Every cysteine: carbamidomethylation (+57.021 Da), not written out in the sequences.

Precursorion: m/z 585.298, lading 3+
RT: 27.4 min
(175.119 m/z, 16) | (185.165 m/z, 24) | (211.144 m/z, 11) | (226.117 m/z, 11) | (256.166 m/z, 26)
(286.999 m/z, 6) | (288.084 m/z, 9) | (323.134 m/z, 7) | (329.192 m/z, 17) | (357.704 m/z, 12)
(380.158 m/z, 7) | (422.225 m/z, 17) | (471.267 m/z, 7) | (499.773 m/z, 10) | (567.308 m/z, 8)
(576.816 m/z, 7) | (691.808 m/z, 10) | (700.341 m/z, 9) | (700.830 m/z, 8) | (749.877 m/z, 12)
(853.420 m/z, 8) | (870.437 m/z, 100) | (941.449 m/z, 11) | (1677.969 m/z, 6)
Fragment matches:
y1: 175.119
y3: 329.192
y8: 870.437
y9++: 499.773
y13++: 700.341
y14++: 749.877
b3: 256.166
y8-NH3: 853.420
y13-NH3++: 691.808
int QP: 226.117
int DGD: 288.084
Sequence: AALVDGDNKPTSQQPGR (90%)
PTMs: none | Backbone bonds with an ion: 6 of 16 | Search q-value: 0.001 | Species: Cupriavidus metallidurans

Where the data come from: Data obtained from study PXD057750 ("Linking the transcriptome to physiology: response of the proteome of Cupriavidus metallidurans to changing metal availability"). The sample analysed here came from Cupriavidus metallidurans CH34. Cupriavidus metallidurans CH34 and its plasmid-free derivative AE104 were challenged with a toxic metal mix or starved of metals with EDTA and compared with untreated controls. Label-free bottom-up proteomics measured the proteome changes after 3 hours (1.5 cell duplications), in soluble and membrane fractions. Experimental condition: medium: Tris-buffered mineral salt medium with sodium gluconate. Digest: trypsin. Fragmentation: HCD; instrument: Orbitrap Exploris 480.